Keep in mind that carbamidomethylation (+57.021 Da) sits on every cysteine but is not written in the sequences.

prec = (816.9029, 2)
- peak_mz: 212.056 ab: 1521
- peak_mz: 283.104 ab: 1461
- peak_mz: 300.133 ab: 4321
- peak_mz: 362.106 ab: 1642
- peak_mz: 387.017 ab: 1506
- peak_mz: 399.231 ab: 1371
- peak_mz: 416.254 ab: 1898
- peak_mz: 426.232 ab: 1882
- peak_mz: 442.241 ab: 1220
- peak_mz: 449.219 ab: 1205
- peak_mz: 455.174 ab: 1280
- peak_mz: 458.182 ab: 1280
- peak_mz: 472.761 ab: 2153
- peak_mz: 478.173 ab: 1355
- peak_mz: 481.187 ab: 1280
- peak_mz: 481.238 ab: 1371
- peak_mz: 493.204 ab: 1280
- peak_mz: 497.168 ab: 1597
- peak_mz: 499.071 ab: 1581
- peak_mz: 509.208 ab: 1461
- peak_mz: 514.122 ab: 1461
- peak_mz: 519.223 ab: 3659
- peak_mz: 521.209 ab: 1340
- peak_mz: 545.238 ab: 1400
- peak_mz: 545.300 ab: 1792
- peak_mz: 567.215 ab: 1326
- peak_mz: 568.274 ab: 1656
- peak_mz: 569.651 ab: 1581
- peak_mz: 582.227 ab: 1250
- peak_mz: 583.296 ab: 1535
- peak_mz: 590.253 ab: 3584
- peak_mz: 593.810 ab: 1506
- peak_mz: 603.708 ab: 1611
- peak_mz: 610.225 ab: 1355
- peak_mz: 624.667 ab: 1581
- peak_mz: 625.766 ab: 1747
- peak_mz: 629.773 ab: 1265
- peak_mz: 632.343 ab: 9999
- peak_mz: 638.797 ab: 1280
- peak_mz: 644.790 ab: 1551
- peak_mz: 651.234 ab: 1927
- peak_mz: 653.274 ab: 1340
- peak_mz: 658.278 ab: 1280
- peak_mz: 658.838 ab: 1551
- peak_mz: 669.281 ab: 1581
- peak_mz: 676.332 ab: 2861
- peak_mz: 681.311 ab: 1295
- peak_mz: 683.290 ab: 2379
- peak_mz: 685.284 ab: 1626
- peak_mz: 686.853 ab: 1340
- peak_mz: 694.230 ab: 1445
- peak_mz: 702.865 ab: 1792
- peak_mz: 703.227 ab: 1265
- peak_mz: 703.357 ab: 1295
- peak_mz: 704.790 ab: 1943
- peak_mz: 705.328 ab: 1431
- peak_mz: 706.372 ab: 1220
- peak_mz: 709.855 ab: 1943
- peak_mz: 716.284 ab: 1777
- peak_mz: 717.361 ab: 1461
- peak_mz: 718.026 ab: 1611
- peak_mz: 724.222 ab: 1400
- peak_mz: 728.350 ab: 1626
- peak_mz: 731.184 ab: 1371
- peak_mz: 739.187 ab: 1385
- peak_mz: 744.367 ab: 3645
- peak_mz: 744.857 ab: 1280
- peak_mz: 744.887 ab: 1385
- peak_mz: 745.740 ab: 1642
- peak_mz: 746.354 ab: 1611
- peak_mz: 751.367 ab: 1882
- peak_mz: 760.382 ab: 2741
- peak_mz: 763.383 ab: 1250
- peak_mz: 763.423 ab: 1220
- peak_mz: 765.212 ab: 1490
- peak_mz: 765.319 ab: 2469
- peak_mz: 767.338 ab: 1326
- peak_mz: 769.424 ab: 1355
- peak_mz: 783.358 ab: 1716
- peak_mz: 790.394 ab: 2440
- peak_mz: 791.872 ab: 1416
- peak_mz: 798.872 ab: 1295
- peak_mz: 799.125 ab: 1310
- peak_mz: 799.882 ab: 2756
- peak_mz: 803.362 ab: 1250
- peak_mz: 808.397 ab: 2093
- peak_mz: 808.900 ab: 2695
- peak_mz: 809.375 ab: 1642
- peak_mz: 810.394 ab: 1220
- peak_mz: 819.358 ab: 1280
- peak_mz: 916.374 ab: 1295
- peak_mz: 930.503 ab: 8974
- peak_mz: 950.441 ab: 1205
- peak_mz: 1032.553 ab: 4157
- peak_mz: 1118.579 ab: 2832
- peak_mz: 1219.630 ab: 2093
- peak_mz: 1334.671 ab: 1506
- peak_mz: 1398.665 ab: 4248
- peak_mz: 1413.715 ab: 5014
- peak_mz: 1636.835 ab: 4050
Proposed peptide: NNANTSTLGQSEQLR
Confidence in the match: confident, 99%
Other possibilities: n/a
Chemical formula: C64H109N23O27
Monoisotopic mass: 1631.7863 Da
Backbone bonds with an ion: 9 of 14
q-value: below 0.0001
Protein's organism: Schizosaccharomyces pombe
Observed mass: 1631.791 Da
Order not fixed by the main ion series: S6-T7, L8-G9, Q13-R15
Fragment ions:
m/z 283.104: b3-NH3
m/z 300.133: b3
m/z 399.231: y3-NH3
m/z 416.254: y3
m/z 545.300: y4
m/z 632.343: y5
m/z 658.838: y12-NH3 2+
m/z 685.284: b7-H2O
m/z 702.865: y13 2+
m/z 751.367: y14-NH3 2+
m/z 760.382: y6
m/z 808.397: parent-NH3 2+
m/z 808.900: parent-NH3 2+ 13C
m/z 930.503: y8
m/z 1118.579: y10
m/z 1219.630: y11

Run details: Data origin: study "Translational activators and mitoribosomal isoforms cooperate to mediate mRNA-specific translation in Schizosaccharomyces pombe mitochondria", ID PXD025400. Material from Schizosaccharomyces pombe 927 was analysed. Protease used: trypsin. Run on timsTOF Pro.